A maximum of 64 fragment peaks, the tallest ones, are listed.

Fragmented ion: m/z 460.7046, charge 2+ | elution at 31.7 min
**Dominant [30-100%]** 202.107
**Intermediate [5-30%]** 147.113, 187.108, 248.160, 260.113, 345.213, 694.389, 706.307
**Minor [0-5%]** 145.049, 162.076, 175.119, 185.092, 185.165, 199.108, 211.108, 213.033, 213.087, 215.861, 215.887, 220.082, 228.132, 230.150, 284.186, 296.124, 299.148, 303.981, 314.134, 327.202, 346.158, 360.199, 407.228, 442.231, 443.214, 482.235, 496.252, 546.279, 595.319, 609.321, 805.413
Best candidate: DVC[Carbamidomethyl]WGQR
Certainty: probable
PTMs: carbamidomethylation on C3
Monoisotopic mass: 919.3970 Da
Precursor error: -2.6 ppm
Intensity explained: 7%
Bond coverage: 4 of 6
Source protein: Latent-transforming growth factor beta-binding protein 3 (LTBP3, A0AAA9SMP2)
Residues: 1174-1180
Organism: Bos taurus
Neutral mass: 919.395 Da
Order not shown by the fragments: D1-V2, G5-Q6
Peak annotations:
175.119	y1
360.199	y3
546.279	y4
706.307	y5
187.108	a2

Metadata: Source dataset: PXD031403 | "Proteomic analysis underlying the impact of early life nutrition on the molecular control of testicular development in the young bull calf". The sample was taken from Bos taurus. Sample conditions: material: testes parenchyma. Enzyme: trypsin. Recorded with HCD fragmentation (instrument: Q Exactive).